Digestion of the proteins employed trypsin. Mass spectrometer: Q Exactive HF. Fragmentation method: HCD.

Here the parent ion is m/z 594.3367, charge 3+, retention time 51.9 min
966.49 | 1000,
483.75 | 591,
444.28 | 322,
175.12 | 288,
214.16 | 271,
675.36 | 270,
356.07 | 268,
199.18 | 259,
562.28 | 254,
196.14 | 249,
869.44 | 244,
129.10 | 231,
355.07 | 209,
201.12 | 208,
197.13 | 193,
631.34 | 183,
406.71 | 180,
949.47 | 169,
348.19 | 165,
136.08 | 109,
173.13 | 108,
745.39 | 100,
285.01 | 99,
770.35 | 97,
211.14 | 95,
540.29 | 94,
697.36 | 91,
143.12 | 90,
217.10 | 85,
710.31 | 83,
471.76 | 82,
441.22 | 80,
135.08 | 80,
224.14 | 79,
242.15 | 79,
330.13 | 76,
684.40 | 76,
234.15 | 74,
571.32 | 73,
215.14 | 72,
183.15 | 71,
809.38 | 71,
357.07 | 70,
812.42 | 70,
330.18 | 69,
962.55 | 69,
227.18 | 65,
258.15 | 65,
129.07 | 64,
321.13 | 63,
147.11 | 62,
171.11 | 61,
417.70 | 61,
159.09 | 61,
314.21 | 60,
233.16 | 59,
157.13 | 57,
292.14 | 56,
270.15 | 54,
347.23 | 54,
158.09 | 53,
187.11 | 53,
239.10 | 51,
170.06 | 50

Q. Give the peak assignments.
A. 158.09 y1-NH3, 173.13 int. SL-CO, 175.12 y1, 183.15 int. IP-CO, 199.18 int. LI-CO, 201.12 int. SL, 211.14 int. IP, 214.16 a2, 224.14 b2-H2O, 227.18 int. LI, 242.15 b2, 292.14 int. PGH, 314.21 int. SLI, 330.18 int. IFS-H2O, 348.19 int. IFS, 406.71 y6²⁺, 483.75 y8²⁺, 540.29 y9²⁺, 562.28 y4, 675.36 y5, 812.42 y6, 869.44 y7, 949.47 y8-NH3, 966.49 y8

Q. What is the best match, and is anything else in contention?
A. QIFSLIIPGHINC(+57.02)IR, probability 0.99

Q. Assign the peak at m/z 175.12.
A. The ion y1 gives the peak at m/z 175.12; it corresponds to the last residue (R), charge 1+.